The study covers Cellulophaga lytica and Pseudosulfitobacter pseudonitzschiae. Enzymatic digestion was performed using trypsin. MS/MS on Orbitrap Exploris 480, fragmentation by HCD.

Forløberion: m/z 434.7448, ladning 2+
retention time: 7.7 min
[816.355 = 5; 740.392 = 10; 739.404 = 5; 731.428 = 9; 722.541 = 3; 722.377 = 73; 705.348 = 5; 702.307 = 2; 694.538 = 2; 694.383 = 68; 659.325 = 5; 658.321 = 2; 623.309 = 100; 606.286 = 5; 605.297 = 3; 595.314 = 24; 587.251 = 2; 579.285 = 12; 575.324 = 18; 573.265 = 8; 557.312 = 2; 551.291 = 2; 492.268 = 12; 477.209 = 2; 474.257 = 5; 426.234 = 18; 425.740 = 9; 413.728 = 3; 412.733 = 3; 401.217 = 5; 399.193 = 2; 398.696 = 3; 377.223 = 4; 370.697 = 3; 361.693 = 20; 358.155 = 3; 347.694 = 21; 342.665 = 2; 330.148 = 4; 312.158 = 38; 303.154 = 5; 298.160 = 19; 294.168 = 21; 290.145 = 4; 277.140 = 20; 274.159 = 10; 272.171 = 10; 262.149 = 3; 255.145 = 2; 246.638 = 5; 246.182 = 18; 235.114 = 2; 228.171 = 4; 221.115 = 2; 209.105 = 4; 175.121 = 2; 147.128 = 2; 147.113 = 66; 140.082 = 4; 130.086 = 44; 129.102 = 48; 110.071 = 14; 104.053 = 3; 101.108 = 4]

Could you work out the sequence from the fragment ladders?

The precursor ion (m/z 434.7448, charge 2+) has a neutral mass of 867.475 Da.

y fragments, read from the C-terminus, starting with one water and one proton (19.018):
y1 147.113: +128.095 = K
y2 246.182: +99.069 = V
y3 377.223: +131.041 = M
y5 575.324: +198.101 = possibly P + T (order not shown)
y6 731.428: +156.104 = R
Delta mass, final y ion to intact peptide (MH+): 137.05 = H

b ladder as read from the N-terminus, with a proton (1.007) as the base:
b2 294.168: +293.161 = possibly H + R (order not shown)
b4 492.268: +198.100 = possibly P + T (order not shown)
b5 623.309: +131.041 = M
b6 722.377: +99.068 = V
The last b ion falls 128.09 short of MH+ minus water, which corresponds to K

That gives HR[198.100 Da]MVK; these steps do not settle the rest.

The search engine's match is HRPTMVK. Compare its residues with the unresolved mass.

Gap 198.100 -> PT (198.100)
The whole peptide comes to 867.475 Da, against 867.475 measured.

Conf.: firm, 99%
Interpreted peaks:
y1	147.11
y2	246.18
y3	377.22
y5	575.32
y6	731.43
b2	294.17
b4	492.27
b4++	246.64
b5	623.31
b5++	312.16
b6	722.38
b6++	361.69
y1-H2O	129.10
y1-NH3	130.09
y2-H2O	228.17
y5-H2O	557.31
b2-NH3	277.14
b4-H2O	474.26
b5-H2O	605.30
b5-NH3	606.29
b5-H2O++	303.15
b6-NH3	705.35
a5	595.31
a6	694.38
p-H2O++	425.74
p-NH3++	426.23
internal PTM	330.15
imm. K	101.11
imm. M	104.05
imm. H	110.07
Probable co-eluting peptide: KYGHNEGDEPR, 3+, precursor 434.53. Ions: y1 175.12, y2 272.17, y3 401.22, y5 573.27, y6 702.31, y7 816.36